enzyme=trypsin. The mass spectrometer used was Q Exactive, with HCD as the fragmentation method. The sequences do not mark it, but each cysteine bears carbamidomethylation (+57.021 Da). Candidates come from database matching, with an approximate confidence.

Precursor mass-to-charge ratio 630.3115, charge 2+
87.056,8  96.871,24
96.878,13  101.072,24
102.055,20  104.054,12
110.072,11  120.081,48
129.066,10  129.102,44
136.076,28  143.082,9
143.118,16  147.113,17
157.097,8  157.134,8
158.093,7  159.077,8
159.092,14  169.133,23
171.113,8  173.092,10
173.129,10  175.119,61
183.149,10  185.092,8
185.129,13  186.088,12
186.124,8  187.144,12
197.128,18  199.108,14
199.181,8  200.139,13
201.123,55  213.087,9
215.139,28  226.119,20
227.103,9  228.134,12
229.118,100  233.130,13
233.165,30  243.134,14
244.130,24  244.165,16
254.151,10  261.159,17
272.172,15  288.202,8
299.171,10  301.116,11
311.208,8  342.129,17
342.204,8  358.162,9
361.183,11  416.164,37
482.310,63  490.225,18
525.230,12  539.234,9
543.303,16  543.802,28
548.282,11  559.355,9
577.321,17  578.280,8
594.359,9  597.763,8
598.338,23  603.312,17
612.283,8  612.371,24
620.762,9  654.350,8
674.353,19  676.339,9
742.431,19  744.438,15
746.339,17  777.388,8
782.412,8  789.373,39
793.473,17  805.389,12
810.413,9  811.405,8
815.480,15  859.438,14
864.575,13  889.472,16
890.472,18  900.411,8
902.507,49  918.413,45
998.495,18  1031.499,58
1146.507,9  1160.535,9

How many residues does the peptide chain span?
11 amino acid residues.

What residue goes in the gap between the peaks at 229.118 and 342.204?
A residue mass of 113.084, that of leucine or isoleucine (L/I), matches the observed gap of 113.086.

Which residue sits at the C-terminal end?
It is arginine (R).

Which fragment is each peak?
229.12: b2; 175.12: y1; 1031.50: y9; 201.12: a2; 918.41: y8; 789.37: y7; 102.06: immonium E; 674.35: y6; 490.23: y4; 603.31: y5; 361.18: y3; 1160.54: y10; 358.16: int. IED; 900.41: y8-18; 342.20: b3; 158.09: y1-17

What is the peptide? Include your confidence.
VEIEDALEADR
Conf.: secure, 99%

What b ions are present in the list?
b2 and b3.

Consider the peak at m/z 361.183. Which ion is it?
The ion at m/z 361.183 is y3, corresponding to the last 3 residues (ADR), charge 1+.

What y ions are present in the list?
y1, y3, y4, y5, y6, y7, y8, y9 and y10.